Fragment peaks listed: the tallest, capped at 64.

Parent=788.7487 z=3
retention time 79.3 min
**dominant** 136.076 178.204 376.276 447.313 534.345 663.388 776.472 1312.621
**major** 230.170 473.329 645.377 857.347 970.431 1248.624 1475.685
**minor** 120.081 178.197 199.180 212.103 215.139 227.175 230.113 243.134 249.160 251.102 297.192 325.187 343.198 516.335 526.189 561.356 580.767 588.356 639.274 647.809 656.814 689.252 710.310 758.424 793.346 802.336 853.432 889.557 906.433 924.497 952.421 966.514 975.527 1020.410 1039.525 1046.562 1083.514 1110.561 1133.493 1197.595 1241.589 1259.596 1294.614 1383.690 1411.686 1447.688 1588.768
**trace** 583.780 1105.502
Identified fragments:
| m/z | ion |
|---|---|
| 534.345 | y3+ |
| 663.388 | y4+ |
| 1312.621 | b13+ |
| 376.276 | y1+ |
| 136.076 | immonium Y |
| 447.313 | y2+ |
| 776.472 | y5+ |
| 230.170 | whole tag |
| 1248.624 | b13-CH4SO+ |
| 1475.685 | b14+ |
| 645.377 | y4-H2O+ |
| 647.809 | b13-H2O++ |
| 656.814 | b13++ |
| 1411.686 | b14-CH4SO+ |
| 1110.561 | b11+ |
| 230.113 | b3+ |
| 325.187 | b4-H2O+ |
| 343.198 | b4+ |
| 889.557 | y6+ |
| 215.139 | TL internal |
| 199.180 | LI-CO internal |
| 1447.688 | a14+ |
| 1294.614 | b13-H2O+ |
| 212.103 | b3-H2O+ |
| 1039.525 | b10+ |
| 243.134 | LE internal |
| 924.497 | b9+ |
| 1046.562 | b11-CH4SO+ |
| 975.527 | b10-CH4SO+ |
| 1197.595 | b12+ |
| 1588.768 | b15+ |
| 516.335 | y3-H2O+ |
| 227.175 | LI internal |
Candidate: AGTLIM(ox)ALHDASDYLLESAK(tmt) - secure, 98%
Mods: oxidation on M6 and a TMT 6/10/11-plex tag on K20; Formula: C101[13C]4H171N24[15N]O34S; Calculated monoisotopic mass: 2363.2246 Da; Matched intensity: 73%; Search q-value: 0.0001; Source protein: Ceramide synthase 2 (Cers2, Q924Z4); Protein's organism: Mus musculus; Observed mass: 2363.224 Da

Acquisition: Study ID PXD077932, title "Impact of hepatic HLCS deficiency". The sample derives from Mus musculus. The sample: run type: fraction series; material: liver; genotype: Hlcs floxed; time: 24 h fasted; tmt mix: eGFP-injected control and iCre-injected Hlcs liver knockout; fraction: 4. enzyme=trypsin. Tandem mass spectra were obtained on Orbitrap Fusion Lumos by means of HCD fragmentation.